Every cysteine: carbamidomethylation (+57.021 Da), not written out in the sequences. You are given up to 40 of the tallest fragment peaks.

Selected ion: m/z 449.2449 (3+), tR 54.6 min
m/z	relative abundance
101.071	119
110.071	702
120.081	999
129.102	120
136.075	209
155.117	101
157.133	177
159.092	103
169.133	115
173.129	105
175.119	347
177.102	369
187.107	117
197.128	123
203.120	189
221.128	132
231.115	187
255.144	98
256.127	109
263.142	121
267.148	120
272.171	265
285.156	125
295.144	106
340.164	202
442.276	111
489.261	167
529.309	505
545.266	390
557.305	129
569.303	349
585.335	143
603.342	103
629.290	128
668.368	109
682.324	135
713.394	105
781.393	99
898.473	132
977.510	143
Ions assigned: 175.119 = y1+ | 545.266 = y5+ | 682.324 = y6+ | 781.393 = y7+ | 977.510 = y9+ | 489.261 = y9++ | 256.127 = b3+ | 110.071 = immonium H
Proposed peptide: PSALPVVHPASDR, probability 0.99
Precursor error: -1.6 ppm

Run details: Source organism: Mus musculus. Sample details: genotype: wild type. Proteins were cut into peptides with trypsin. Which instrument and fragmentation? Q Exactive Plus and HCD.